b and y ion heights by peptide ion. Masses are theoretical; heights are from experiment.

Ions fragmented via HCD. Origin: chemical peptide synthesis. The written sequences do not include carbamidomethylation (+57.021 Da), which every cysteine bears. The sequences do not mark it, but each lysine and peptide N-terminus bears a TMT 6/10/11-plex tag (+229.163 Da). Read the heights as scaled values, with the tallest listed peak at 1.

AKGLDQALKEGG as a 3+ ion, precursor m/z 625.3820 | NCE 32
301.207 0.030 = b1
329.736 0.040 = b2++
358.247 0.020 = b3++
414.789 0.090 = b4++
472.302 1.000 = b5++
536.332 0.220 = b6++
571.850 0.230 = b7++
619.361 0.420 = y4
628.392 0.150 = b8++
732.445 0.140 = y5
787.469 0.100 = y11++
803.482 0.150 = y6
931.541 0.470 = y7
943.598 0.060 = b5
1046.568 0.070 = y8
1142.693 0.040 = b7
1216.673 0.030 = y10
1255.777 0.040 = b8

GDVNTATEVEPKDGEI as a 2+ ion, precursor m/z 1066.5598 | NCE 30
287.192 0.040 = b1
402.219 0.380 = b2
501.287 0.190 = b3
615.330 0.150 = b4
716.378 0.170 = b5
787.415 0.190 = b6
790.451 0.030 = y5
850.467 0.230 = b12++
887.504 0.810 = y6
907.980 1.000 = b13++
936.491 0.060 = b14++
1001.012 0.400 = b15++
1016.546 0.180 = y7
1017.505 0.260 = b8
1115.615 0.140 = y8
1116.573 0.230 = b9
1244.657 0.080 = y9
1245.616 0.340 = b10
1345.705 0.090 = y10
1416.742 0.060 = y11
1517.790 0.030 = y12

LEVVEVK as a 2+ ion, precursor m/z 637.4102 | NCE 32
343.254 0.750 = b1
376.276 0.890 = y1
472.297 1.000 = b2
475.344 0.800 = y2
571.365 0.660 = b3
604.387 0.760 = y3
670.434 0.590 = b4
703.455 0.670 = y4
799.476 0.660 = b5
802.524 0.650 = y5
898.545 0.470 = b6
931.566 0.690 = y6

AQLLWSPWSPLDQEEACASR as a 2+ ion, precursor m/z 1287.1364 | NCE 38
175.119 0.090 = y1
262.151 0.030 = y2
301.207 0.360 = b1
333.188 0.040 = y3
429.266 0.930 = b2
493.219 0.050 = y4
542.350 1.000 = b3
564.256 0.190 = y5
655.434 1.000 = b4
693.298 0.120 = y6
822.341 0.030 = y7
841.513 0.300 = b5
928.545 0.270 = b6
950.400 0.430 = y8
1065.427 0.050 = y9
1178.511 0.010 = y10
1211.677 0.020 = b8
1275.563 0.120 = y11
1298.709 0.030 = b9
1362.595 0.050 = y12
1548.675 0.020 = y13
1645.728 0.110 = y14
1732.760 0.040 = y15
1918.839 0.020 = y16

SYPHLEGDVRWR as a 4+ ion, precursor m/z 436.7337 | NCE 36
175.119 0.250 = y1
259.153 0.020 = y3++
308.688 1.000 = y4++
317.202 0.200 = b1
357.692 0.240 = b4++
361.198 0.120 = y2
394.712 0.060 = y6++
414.234 0.040 = b5++
459.233 0.100 = y7++
478.756 0.030 = b6++
480.266 0.810 = b2
515.775 0.190 = y8++
564.780 0.060 = b8++
577.318 0.110 = b3
584.305 0.070 = y9++
616.368 0.030 = y4
632.831 0.010 = y10++
714.377 0.090 = b4
788.416 0.020 = y6
1013.525 0.020 = b7

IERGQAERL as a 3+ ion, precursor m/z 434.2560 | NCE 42
132.102 0.200 = y1
288.203 0.380 = y2
314.703 0.350 = b3++
343.213 0.060 = b4++
343.254 1.000 = b1
407.243 0.480 = b5++
415.236 0.090 = y7++
417.246 0.270 = y3
442.761 0.250 = b6++
472.297 0.800 = b2
479.757 0.300 = y8++
488.283 0.470 = y4
507.283 0.560 = b7++
616.341 0.070 = y5
673.363 0.410 = y6
685.419 0.250 = b4